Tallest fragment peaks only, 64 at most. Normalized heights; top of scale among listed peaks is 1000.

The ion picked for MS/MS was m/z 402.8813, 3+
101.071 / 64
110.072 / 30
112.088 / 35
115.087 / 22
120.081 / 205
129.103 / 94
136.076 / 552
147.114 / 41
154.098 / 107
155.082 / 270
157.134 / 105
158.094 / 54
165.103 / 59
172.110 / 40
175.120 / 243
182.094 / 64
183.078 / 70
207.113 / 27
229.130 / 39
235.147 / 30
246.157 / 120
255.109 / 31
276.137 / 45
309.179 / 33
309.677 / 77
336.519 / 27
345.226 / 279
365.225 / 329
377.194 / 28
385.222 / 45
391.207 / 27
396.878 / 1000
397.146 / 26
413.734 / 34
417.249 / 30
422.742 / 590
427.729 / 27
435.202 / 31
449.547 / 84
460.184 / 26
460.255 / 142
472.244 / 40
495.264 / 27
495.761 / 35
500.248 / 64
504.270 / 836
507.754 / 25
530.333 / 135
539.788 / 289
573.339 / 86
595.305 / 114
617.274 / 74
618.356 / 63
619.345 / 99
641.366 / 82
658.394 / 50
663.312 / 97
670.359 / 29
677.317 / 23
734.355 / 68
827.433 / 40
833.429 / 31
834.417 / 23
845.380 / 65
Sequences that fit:
1. QAYDRLDVAR: firm
Molecular formula: C51H83N17O17
Theoretical neutral mass: 1205.6153 Da
Explained intensity: 69%
Bonds covered: 9 of 9
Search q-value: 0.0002
Annotation:
101.071 a1
112.088 imm(R-NH3)
136.076 imm(Y)
158.094 y1-NH3
172.110 a2
175.120 y1
182.094 b2-H2O
183.078 b2-NH3
229.130 y2-NH3
246.157 y2
345.226 y3
365.225 y6++
385.222 DRL internal
396.878 parent-H2O+++
413.734 y7-H2O++
422.742 y7++
435.202 YDR internal
460.184 b4-H2O
460.255 y4
495.264 y8-H2O++
495.761 y8-NH3++
500.248 DRLD internal
504.270 y8++
507.754 b9-H2O++
539.788 y9++
573.339 y5
617.274 b5-NH3
845.380 b7-NH3

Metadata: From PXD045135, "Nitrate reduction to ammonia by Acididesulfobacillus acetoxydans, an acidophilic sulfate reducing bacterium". The sample is from Acididesulfobacillus acetoxydans. The sample: strain: DSM 29876; material: cells; medium: anoxic basal medium with glycerol and yeast extract; time: mid-exponential phase; treatment: nitrate as electron acceptor (20 mM nitrate). The protein sample was treated with trypsin for digestion. Instrument and fragmentation method: Orbitrap Exploris 480, HCD.